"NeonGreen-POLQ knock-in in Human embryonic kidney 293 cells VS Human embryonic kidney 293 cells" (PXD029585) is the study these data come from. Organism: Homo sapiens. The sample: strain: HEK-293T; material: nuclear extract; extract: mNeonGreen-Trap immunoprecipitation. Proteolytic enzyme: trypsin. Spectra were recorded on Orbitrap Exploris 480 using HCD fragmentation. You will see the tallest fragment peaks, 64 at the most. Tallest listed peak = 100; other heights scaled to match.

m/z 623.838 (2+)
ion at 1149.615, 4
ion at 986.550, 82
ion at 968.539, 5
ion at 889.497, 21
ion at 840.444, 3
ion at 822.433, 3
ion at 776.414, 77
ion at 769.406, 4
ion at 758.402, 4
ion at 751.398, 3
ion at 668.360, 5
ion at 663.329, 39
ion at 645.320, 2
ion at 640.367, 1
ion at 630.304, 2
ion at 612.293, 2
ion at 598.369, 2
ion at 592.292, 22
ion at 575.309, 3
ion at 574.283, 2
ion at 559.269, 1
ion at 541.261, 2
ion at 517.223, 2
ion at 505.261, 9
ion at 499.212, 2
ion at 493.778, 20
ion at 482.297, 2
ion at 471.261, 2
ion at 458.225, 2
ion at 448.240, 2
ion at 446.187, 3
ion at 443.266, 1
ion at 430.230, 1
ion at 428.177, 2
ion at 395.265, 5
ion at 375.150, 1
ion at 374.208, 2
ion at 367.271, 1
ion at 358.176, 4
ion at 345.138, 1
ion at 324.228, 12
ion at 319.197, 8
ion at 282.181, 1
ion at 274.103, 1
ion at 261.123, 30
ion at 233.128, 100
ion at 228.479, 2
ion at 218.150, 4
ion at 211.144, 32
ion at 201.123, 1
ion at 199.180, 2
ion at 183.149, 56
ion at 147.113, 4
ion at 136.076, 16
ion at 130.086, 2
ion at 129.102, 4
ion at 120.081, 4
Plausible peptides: {"PYPILASGETAK": "very high, 99%"}
Elemental formula: C57H91N13O18
Matched intensity: 93%
Cleavages seen: 11 of 11
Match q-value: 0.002
Protein: Zinc finger protein 362 (ZNF362, Q5T0B9)
Residues: 211-222
Measured neutral mass: 1245.661 Da
Termini: one end was not made by the enzyme
Fragment annotation: 147.113: y1; 218.150: y2; 319.197: y3; 448.240: y4; 505.261: y5; 592.292: y6; 663.329: y7; 776.414: y8; 889.497: y9; 986.550: y10; 493.778: y10++; 1149.615: y11; 575.309: y11++; 261.123: b2; 358.176: b3; 471.261: b4; 129.102: y1-H2O; 130.086: y1-NH3; 201.123: y2-NH3; 430.230: y4-H2O; 574.283: y6-H2O; 645.320: y7-H2O; 758.402: y8-H2O; 968.539: y10-H2O; 233.128: a2; 443.266: a4; 183.149: int(PI-CO); 211.144: int(PI); 274.103: int(SGE); 324.228: int(PIL); 345.138: int(ASGE); 374.208: int(YPI); 375.150: int(SGET); 395.265: int(PILA); 482.297: int(PILAS); 136.076: imm. Y